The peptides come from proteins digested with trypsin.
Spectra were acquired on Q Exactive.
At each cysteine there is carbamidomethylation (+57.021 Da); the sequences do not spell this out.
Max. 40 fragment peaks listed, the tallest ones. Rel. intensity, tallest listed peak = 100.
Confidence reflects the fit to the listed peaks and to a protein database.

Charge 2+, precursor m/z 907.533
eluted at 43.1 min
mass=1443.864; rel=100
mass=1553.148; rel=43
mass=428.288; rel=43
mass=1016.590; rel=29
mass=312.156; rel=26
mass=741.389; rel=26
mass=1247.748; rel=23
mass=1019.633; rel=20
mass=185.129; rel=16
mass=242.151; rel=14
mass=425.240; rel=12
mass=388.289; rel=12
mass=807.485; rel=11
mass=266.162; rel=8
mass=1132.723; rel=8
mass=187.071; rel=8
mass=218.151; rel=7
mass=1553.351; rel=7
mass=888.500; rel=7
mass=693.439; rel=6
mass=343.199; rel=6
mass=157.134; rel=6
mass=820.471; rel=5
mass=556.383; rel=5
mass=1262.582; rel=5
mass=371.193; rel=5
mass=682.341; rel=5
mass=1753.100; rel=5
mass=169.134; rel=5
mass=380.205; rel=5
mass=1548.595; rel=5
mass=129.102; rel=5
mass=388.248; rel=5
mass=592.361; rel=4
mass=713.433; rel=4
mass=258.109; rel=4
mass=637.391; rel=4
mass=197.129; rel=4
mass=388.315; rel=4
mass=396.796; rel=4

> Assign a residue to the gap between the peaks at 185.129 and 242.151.
The spacing comes out at 57.022. That corresponds to glycine (G), residue mass 57.021.

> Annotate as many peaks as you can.
* 218.151 = y2 +AK
* 428.288 = y4 +PI
* 556.383 = y5 +K
* 693.439 = y6 +H
* 807.485 = y7 +N
* 1019.633 = y9 +LV
* 1132.723 = y10 +I
* 1247.748 = y11 +D
* 1443.864 = y13 +PV
* 185.129 = b2 +LA
* 242.151 = b3 +G
* 371.193 = b4 +E
* 682.341 = b7 +PVD
* 129.102 = y1-H2O
* 713.433 = y13-H2O 2+
* 157.134 = a2
* 343.199 = a4
* 169.134 = internal PV-CO
* 187.071 = internal GE
* 197.129 = internal PV
* 258.109 = internal AGE
* 266.162 = internal HK
* 312.156 = internal PVD
* 380.205 = internal NHK
* 425.240 = internal PVDI
* 637.391 = internal PVDILV

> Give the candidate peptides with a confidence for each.
  LAGEPVDILVNHKPIAK 99%

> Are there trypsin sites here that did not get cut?
Missed sites: 0.